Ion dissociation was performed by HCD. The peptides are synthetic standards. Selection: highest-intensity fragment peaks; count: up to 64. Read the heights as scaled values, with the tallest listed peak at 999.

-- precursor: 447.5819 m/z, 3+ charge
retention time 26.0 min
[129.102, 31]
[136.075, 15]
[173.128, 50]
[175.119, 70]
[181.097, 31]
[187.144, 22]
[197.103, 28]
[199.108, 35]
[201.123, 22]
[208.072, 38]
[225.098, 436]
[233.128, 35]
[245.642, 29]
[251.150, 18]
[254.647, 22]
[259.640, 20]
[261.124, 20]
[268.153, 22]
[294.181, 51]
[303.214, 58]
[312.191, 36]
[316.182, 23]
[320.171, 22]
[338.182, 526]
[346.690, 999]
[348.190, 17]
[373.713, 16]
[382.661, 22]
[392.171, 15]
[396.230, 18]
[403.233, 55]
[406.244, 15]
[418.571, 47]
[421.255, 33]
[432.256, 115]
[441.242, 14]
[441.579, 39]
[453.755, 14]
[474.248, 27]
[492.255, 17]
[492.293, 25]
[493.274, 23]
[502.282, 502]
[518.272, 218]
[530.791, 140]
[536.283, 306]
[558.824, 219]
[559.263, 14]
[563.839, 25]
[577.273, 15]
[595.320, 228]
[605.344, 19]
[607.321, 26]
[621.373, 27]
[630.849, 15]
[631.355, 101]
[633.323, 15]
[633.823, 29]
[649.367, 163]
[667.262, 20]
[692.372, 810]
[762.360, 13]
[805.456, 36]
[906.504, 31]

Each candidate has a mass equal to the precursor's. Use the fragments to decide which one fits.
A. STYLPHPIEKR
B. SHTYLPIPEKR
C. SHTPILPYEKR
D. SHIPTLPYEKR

Option D. Looking at matched b and y ions, we get 3 for A, 5 for B, 13 for C and 17 for D.

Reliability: confident
Explained peaks:
ion	m/z
imm(Y)	136.075
y1	175.119
PT-H2O internal	181.097
a2	197.103
PT internal	199.108
b2	225.098
PY-CO internal	233.128
HI internal	251.150
b5-H2O++	259.640
PY internal	261.124
IPT-H2O internal	294.181
y2	303.214
IPT internal	312.191
b6-H2O++	316.182
b3-H2O	320.171
b3	338.182
y5++	346.690
b7++	373.713
y6++	403.233
y10+++	418.571
y3	432.256
p-H2O+++	441.579
y7++	453.755
y8-H2O++	493.274
y8++	502.282
b5-H2O	518.272
b5	536.283
y9++	558.824
y4	595.320
a6	621.373
b6-H2O	631.355
b6	649.367
y5	692.372
y6	805.456
y7	906.504